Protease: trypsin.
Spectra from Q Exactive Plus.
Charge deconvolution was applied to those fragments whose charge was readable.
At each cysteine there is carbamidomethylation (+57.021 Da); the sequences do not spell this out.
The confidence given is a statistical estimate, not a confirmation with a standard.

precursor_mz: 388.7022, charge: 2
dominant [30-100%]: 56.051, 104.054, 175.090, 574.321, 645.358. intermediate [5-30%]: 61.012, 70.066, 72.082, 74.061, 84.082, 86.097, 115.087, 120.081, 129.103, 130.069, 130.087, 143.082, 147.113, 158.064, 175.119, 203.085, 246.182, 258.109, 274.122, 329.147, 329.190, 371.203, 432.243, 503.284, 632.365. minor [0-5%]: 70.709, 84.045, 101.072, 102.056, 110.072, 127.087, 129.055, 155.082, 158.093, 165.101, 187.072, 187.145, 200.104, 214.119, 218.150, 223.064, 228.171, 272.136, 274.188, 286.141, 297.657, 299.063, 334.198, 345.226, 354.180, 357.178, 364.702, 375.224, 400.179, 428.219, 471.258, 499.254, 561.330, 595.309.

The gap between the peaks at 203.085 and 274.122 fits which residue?
The difference is 71.037, which corresponds to alanine (A), residue mass 71.037.

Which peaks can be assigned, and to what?
147.11 y1 +K
246.18 y2 +V
375.22 y3 +E
432.24 y4 +G
503.28 y5 +A
574.32 y6 +A
645.36 y7 +A
203.09 b2 +MA
274.12 b3 +A
129.10 y1-H2O
130.09 y1-NH3
228.17 y2-H2O
175.09 a2
115.09 int. AA-CO
143.08 int. AA
187.07 int. GE
200.10 int. AAG
214.12 int. AAA
258.11 int. AGE
286.14 int. GEV
329.15 int. AAGE
357.18 int. AGEV
72.08 imm(V)
84.05 imm(E-H2O)
84.08 imm(K-NH3)
102.06 imm(E)
104.05 imm(M)

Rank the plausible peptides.
MAAAGEVK, almost certain

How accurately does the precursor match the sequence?
The m/z should be 388.7022 in theory, so the error is 0.0 ppm.

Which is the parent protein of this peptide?
CTP synthase (pyrG, A0A155Z004), residues 180 to 187 (other genes whose proteins hold it: 1).

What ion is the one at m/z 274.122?
m/z: 274.122 | Ion: b3 | Description: the first 3 residues (MAA), charge 1+

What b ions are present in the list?
b2 and b3.